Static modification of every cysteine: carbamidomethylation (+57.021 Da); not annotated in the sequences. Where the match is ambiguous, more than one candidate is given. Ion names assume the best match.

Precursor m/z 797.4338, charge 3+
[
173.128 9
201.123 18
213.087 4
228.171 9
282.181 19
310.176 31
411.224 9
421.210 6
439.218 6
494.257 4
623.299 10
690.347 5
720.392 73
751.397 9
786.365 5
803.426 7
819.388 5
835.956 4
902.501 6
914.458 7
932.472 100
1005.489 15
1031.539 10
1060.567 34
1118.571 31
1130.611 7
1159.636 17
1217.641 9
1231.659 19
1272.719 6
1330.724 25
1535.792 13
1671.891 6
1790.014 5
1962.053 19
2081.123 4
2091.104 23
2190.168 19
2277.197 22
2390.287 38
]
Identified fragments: [(310.176, "y2 +YK"), (439.218, "y3 +E"), (720.392, "y6 +PAL"), (932.472, "y8 +PD"), (1060.567, "y9 +K"), (1159.636, "y10 +V"), (1272.719, "y11 +L"), (1790.014, "y15"), (1962.053, "y17 +GD"), (2091.104, "y18 +E"), (2190.168, "y19 +V"), (2277.197, "y20 +S"), (201.123, "b2 +LS"), (1005.489, "b9"), (1118.571, "b10 +L"), (1231.659, "b11 +L"), (1330.724, "b12 +V"), (835.956, "b15^2 +KPD"), (2081.123, "b19"), (421.210, "y3-H2O"), (914.458, "y8-H2O"), (282.181, "b3-H2O"), (411.224, "b4-H2O"), (173.128, "a2"), (2390.287, "p"), (213.087, "PD internal"), (228.171, "VK internal"), (494.257, "PDPAL internal"), (623.299, "PDPALE internal")]
Rank 1: LSVEGDKFELLVKPDPALEYK
Confidence: 99%
PTMs: none
Elemental formula: C111H176N24O34
Intensity explained: 88%
Backbone bonds with an ion: 13 of 20
Observed mass: 2389.280 Da
Stretches of unproven order: G5-D6, K7-E9, P14-D15, P16-L18, Y20-K21

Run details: The sample was obtained from Nitrososphaera viennensis EN76. Recorded for this sample: strain: EN76; material: cells; treatment: copper limitation (TETA chelator); time: 13 days; extract: TRIzol protein extract. The protease used was trypsin. Which instrument? Q Exactive Plus. Multiply charged fragments may be listed at their singly charged m/z, since the data were charge-deconvoluted.